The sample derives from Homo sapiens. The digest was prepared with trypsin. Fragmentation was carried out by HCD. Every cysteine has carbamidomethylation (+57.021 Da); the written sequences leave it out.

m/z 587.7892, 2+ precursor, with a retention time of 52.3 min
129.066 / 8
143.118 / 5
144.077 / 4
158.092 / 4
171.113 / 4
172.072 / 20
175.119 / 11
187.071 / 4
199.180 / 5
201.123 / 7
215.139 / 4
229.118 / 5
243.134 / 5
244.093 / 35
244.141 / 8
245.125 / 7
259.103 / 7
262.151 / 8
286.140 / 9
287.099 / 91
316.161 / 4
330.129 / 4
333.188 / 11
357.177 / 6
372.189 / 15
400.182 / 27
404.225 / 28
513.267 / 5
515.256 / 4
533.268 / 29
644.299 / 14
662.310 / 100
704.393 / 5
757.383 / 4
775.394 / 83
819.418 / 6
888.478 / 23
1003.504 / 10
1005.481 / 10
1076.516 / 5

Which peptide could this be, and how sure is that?
(carb)-GADLIEEAASR (99%)

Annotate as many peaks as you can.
{"144.077": "a2", "158.092": "y1-17", "172.072": "b2", "175.119": "y1", "187.071": "int(AD)", "201.123": "int(DL-28)", "215.139": "int(IE-28)", "229.118": "int(DL)", "243.134": "int(IE)", "244.141": "y2-18", "245.125": "y2-17", "259.103": "a3", "262.151": "y2", "287.099": "b3", "316.161": "y3-17", "330.129": "int(EEA)", "333.188": "y3", "372.189": "a4", "400.182": "b4", "404.225": "y4", "513.267": "b5", "515.256": "y5-18", "533.268": "y5", "644.299": "y6-18", "662.310": "y6", "757.383": "y7-18", "775.394": "y7", "888.478": "y8", "1003.504": "y9"}

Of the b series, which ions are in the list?
b2, b3, b4 and b5.

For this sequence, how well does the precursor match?
Theoretical m/z = 587.7886, thus error = +1.1 ppm.

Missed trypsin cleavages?
There are none.

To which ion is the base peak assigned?
m/z 662.310 is y6: the last 6 residues (EEAASR), charge 1+.